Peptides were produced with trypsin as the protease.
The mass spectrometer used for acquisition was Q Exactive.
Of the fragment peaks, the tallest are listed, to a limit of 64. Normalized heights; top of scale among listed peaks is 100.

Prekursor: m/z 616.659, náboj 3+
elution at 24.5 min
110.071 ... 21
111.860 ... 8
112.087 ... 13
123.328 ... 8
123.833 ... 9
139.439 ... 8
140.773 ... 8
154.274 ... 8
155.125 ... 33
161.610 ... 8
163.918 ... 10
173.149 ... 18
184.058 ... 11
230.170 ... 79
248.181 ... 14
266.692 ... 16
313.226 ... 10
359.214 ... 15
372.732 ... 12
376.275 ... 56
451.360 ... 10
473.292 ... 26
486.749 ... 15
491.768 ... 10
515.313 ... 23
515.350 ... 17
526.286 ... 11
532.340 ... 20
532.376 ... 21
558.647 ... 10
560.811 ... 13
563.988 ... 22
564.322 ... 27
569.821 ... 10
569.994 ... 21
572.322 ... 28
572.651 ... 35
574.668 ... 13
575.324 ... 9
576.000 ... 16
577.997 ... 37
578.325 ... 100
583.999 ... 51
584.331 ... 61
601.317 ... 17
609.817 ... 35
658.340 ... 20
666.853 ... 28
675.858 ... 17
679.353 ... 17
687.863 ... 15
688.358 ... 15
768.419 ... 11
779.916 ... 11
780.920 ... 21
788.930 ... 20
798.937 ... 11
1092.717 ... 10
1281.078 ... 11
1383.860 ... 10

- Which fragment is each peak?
  376.28: y1 +K[TMT6plex], 532.38: y2 +R, 266.69: y2^2+, 372.73: y4^2+ +PD, 359.21: b1 +[TMT6plex]-E, 515.31: b2 +R, 515.35: y2-NH3, 575.32: y7-NH3^2+, 584.33: b3-H3PO4, 609.82: b8-H3PO4^2+, 687.86: b9-H3PO4^2+, 584.00: precursor-H3PO4^3+, 110.07: imm H, 112.09: imm R-NH3, 230.17: whole tag

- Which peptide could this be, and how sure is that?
  [TMT6plex]-ERS[Phospho]HERPDRK[TMT6plex] [99%]

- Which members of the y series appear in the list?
  y1, y2 and y4.

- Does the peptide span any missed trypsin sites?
  2 left uncut: after R2 and R9.

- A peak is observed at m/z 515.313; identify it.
  At m/z 515.313: b2, corresponding to the first 2 residues (ER), charge 1+.